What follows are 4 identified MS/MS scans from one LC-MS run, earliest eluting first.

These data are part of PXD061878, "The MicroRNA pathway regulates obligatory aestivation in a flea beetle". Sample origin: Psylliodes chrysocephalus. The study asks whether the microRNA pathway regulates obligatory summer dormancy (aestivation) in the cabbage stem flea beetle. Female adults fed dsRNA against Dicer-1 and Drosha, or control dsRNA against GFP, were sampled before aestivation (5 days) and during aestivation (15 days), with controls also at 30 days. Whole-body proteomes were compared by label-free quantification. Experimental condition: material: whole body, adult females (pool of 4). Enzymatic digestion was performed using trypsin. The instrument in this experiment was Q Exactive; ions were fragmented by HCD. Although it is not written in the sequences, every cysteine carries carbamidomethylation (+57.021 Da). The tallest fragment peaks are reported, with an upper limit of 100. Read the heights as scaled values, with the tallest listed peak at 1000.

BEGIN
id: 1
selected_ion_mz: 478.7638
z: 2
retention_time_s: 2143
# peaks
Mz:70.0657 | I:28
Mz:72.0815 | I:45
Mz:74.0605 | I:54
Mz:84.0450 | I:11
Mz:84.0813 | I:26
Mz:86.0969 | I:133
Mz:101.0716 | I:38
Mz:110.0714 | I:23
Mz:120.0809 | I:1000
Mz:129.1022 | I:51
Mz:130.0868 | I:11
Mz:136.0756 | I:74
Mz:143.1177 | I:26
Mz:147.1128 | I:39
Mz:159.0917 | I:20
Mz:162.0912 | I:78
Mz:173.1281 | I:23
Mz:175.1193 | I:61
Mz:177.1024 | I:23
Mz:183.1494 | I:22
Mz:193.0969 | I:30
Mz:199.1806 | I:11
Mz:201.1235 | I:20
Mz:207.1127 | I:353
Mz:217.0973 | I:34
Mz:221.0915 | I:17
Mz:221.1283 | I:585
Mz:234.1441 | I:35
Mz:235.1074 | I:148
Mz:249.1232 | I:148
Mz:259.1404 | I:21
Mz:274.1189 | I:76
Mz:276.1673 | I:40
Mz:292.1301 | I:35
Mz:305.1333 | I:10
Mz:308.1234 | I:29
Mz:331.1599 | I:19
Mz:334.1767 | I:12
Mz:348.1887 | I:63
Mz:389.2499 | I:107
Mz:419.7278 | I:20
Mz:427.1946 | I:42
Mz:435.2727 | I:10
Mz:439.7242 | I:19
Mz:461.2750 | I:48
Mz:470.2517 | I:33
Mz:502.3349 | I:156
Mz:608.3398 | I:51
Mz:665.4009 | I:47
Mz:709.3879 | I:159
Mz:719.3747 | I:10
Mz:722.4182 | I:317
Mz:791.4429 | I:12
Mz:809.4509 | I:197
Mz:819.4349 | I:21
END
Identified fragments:
175.1193	y1
276.1673	y2
389.2499	y3
502.3349	y4
665.4009	y5
722.4182	y6
809.4509	y7
235.1074	b2
292.1301	b3
259.1404	y2-NH3
791.4429	y7-H2O
217.0973	b2-H2O
274.1189	b3-H2O
207.1127	a2
470.2517	prec-NH3²⁺
193.0969	int GY-CO
221.0915	int GY
308.1234	int SGY
334.1767	int GYL
74.0605	imm. T
86.0969	imm. L/I
120.0809	imm. F
136.0756	imm. Y
Potential peptides:
* FSGYLLTR, almost certain
Precursor mass error: +0.3 ppm
Protein's organism: Psylliodes chrysocephalus

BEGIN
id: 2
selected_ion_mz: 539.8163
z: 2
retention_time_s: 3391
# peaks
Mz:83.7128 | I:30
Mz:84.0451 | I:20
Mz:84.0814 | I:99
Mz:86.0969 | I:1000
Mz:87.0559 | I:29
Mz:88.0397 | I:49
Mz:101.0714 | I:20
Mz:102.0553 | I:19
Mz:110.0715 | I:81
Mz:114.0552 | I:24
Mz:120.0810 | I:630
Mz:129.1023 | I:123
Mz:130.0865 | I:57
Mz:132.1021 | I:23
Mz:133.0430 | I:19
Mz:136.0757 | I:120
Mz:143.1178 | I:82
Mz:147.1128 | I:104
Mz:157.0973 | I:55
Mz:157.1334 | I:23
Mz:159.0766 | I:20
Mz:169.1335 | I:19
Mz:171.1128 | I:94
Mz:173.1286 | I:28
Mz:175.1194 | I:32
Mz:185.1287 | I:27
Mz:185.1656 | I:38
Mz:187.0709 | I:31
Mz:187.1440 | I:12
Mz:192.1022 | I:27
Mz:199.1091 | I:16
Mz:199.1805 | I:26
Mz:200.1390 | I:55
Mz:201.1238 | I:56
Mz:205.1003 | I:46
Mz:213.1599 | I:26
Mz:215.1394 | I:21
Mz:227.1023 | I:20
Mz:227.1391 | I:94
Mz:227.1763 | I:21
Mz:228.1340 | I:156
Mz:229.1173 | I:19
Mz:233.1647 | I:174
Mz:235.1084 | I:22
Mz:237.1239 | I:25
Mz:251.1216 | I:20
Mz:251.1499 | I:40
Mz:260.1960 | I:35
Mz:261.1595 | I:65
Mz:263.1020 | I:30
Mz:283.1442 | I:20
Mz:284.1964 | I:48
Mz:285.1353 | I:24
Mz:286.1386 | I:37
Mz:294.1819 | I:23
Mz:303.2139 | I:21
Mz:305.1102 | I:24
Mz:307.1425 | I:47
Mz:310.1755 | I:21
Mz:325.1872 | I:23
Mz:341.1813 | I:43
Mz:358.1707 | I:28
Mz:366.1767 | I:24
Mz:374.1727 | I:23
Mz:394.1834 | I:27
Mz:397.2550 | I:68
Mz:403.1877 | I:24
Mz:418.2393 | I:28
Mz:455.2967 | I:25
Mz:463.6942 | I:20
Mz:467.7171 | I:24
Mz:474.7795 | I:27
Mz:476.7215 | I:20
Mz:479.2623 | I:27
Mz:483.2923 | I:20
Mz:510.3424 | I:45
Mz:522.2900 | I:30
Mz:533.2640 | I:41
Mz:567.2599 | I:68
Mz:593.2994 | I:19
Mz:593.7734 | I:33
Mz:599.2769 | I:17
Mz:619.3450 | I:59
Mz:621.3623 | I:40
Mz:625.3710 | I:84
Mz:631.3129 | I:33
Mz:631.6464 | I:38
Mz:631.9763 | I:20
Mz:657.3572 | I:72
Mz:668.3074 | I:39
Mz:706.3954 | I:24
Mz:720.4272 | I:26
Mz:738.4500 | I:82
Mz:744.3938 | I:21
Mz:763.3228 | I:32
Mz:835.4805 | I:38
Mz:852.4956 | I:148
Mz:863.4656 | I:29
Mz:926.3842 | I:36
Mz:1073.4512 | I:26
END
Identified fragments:
147.1128	y1
260.1960	y2
397.2550	y3
510.3424	y4
625.3710	y5
738.4500	y6
852.4956	y7
483.2923	y8²⁺
114.0552	b1
227.1391	b2
341.1813	b3
129.1023	y1-H2O
130.0865	y1-NH3
418.2393	y7-NH3²⁺
474.7795	y8-NH3²⁺
366.1767	int DIH
479.2623	int LDIH
84.0814	imm. K-NH3
86.0969	imm. L/I
87.0559	imm. N
88.0397	imm. D
110.0715	imm. H
Potential peptides:
* (+42.01)-AINLDIHLK, almost certain
Precursor mass error: -0.2 ppm
Protein's organism: Psylliodes chrysocephalus

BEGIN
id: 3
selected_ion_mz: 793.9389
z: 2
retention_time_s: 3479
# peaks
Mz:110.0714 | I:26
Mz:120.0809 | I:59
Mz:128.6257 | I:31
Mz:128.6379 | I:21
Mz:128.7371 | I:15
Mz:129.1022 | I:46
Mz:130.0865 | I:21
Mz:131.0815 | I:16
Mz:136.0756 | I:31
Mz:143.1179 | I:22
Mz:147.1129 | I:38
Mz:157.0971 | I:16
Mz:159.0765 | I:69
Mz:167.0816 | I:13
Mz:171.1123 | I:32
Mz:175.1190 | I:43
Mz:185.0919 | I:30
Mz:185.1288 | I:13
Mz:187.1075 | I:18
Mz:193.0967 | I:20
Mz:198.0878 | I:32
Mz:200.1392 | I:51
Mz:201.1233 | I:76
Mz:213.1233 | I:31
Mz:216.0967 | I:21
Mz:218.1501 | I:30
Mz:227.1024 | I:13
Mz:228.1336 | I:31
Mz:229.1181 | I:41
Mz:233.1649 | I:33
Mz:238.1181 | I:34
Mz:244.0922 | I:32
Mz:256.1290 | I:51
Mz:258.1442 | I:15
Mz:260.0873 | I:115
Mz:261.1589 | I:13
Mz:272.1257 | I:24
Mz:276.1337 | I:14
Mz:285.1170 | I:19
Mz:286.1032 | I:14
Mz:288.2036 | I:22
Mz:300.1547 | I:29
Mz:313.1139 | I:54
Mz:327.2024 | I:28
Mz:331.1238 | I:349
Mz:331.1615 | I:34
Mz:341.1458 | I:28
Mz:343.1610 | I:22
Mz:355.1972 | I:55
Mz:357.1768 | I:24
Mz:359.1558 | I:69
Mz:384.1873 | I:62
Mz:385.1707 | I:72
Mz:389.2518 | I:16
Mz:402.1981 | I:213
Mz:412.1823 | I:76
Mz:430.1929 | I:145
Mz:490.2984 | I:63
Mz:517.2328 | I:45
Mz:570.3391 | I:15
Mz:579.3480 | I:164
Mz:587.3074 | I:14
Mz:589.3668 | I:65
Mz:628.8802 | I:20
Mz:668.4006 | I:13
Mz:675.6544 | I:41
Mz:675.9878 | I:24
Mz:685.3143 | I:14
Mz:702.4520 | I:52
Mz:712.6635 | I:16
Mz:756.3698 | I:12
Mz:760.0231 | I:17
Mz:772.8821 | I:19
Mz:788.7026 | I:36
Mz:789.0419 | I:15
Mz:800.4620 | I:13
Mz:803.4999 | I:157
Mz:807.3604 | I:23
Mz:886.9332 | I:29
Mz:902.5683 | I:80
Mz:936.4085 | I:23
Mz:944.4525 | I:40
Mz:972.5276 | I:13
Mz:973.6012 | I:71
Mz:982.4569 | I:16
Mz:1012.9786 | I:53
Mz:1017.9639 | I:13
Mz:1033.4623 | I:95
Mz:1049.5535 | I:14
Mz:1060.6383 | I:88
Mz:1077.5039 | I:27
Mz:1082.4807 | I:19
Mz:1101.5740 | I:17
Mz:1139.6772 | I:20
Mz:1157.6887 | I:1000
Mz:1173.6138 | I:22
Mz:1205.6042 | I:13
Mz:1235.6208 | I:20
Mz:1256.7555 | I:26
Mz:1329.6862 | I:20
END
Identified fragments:
175.1190	y1
288.2036	y2
389.2518	y3
490.2984	y4
589.3668	y5
702.4520	y6
803.4999	y7
902.5683	y8
973.6012	y9
1060.6383	y10
1157.6887	y11
579.3480	y11²⁺
1256.7555	y12
628.8802	y12²⁺
159.0765	b2
216.0967	b3
331.1238	b4
430.1929	b5
685.3143	b8
1139.6772	y11-H2O
570.3391	y11-H2O²⁺
198.0878	b3-H2O
313.1139	b4-H2O
412.1823	b5-H2O
131.0815	a2
402.1981	a5
143.1179	int AV-CO
157.0971	int PS-CO
167.0816	int PS-H2O
171.1123	int AV
185.0919	int PS
201.1233	int VT
238.1181	int PSA-H2O
256.1290	int PSA
258.1442	int SAV
260.0873	int SGD
272.1257	int GDV
355.1972	int VPSA
359.1558	int SGDV
Potential peptides:
* ASGDVPSAVTLVTTIR, almost certain
Precursor mass error: -2.7 ppm
Protein's organism: Psylliodes chrysocephalus

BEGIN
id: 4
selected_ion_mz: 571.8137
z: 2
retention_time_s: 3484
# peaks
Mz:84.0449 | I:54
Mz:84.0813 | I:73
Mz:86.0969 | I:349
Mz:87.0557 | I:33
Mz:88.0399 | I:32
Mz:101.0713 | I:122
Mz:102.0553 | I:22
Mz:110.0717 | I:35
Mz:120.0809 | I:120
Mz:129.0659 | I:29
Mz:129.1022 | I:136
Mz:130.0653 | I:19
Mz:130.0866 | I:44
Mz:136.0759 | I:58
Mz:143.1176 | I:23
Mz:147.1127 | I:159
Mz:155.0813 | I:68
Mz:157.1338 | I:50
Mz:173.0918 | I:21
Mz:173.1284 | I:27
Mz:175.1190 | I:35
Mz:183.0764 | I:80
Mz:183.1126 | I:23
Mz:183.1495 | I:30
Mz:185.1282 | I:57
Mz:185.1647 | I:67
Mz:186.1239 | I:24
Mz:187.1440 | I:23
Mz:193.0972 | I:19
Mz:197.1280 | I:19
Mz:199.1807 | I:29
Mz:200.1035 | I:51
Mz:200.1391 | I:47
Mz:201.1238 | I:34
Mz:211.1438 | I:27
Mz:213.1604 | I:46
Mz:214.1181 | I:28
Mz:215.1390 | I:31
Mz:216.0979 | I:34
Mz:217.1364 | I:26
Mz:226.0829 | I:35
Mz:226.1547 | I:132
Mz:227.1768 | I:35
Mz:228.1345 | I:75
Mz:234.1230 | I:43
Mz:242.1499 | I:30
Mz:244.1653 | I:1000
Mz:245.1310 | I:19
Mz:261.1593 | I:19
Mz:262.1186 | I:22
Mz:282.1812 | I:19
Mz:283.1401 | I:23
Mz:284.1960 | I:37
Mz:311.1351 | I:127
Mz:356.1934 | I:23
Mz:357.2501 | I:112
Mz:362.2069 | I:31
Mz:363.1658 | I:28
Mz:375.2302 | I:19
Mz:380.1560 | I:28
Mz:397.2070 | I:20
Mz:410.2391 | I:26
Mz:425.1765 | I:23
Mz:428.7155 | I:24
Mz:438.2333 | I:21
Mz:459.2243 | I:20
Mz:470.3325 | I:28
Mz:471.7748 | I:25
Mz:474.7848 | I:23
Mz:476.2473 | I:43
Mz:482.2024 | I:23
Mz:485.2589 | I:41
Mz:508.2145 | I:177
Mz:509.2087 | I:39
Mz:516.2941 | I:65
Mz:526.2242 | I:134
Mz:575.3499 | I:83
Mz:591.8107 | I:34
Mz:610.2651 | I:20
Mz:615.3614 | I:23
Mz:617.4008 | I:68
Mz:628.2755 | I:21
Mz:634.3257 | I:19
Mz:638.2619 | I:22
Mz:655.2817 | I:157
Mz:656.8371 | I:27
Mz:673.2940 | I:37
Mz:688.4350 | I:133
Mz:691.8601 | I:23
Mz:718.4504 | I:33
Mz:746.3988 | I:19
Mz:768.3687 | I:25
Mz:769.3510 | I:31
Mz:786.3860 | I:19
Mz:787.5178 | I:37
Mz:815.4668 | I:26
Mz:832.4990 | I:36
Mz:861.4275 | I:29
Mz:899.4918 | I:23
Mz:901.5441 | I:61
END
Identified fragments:
147.1127	y1
244.1653	y2
357.2501	y3
470.3325	y4
617.4008	y5
718.4504	y6
832.4990	y7
516.2941	y9²⁺
183.0764	b2
311.1351	b3
425.1765	b4
526.2242	b5
673.2940	b6
786.3860	b7
129.1022	y1-H2O
130.0866	y1-NH3
226.1547	y2-H2O
815.4668	y7-NH3
471.7748	y8-H2O²⁺
508.2145	b5-H2O
655.2817	b6-H2O
768.3687	b7-H2O
769.3510	b7-NH3
84.0449	a1
155.0813	a2
283.1401	a3
183.1495	int IP-CO
199.1807	int LI-CO
200.1035	int AQ
211.1438	int IP
216.0979	int NT
227.1768	int LI
261.1593	int FL
362.2069	int TFL
363.1658	int NTF
476.2473	int NTFL
84.0813	imm. K-NH3
86.0969	imm. L/I
87.0557	imm. N
101.0713	imm. Q
120.0809	imm. F
Potential peptides:
* (-17.03)-QAQNTFLIPK, almost certain
Precursor mass error: -0.3 ppm
Protein's organism: Psylliodes chrysocephalus